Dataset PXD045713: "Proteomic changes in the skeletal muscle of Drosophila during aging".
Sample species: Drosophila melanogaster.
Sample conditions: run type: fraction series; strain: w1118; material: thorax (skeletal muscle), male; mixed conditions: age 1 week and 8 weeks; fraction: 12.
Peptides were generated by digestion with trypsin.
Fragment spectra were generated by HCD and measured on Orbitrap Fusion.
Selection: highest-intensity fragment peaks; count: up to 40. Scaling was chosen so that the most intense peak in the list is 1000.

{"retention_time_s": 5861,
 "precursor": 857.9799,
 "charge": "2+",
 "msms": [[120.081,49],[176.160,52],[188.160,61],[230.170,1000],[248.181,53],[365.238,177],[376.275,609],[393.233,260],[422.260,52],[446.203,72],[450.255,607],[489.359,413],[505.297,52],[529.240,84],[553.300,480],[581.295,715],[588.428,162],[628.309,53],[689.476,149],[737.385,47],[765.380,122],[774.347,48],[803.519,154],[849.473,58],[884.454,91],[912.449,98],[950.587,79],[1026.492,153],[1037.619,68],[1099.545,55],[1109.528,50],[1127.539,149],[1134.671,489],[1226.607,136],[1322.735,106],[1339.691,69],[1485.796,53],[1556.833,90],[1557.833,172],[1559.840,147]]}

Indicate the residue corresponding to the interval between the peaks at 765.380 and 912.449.
Taking the difference yields 147.069, in agreement with phenylalanine (F), residue mass 147.068.

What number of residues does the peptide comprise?
Length: 11 residues.

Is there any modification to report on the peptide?
Yes. Present: a TMT 6/10/11-plex tag on the N-terminus and a TMT 6/10/11-plex tag on K11.

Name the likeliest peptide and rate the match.
(+229.16)-YGMPSFNTVLK(+229.16)
ID confidence: almost certain, 99%

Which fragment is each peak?
imm F at 120.081, cleaved tag at 230.170, a1 at 365.238, y1 at 376.275, b1 at 393.233, a2 at 422.260, int PSFN at 446.203, b2 at 450.255, y2 at 489.359, a3 at 553.300, b3 at 581.295, y3 at 588.428, y4 at 689.476, a5 at 737.385, b5 at 765.380, y5 at 803.519, p-NH3 2+ at 849.473, a6 at 884.454, b6 at 912.449, y6 at 950.587, b7 at 1026.492, y7 at 1037.619, a8 at 1099.545, b8-H2O at 1109.528, b8 at 1127.539, y8 at 1134.671, b9 at 1226.607, y10 at 1322.735, b10 at 1339.691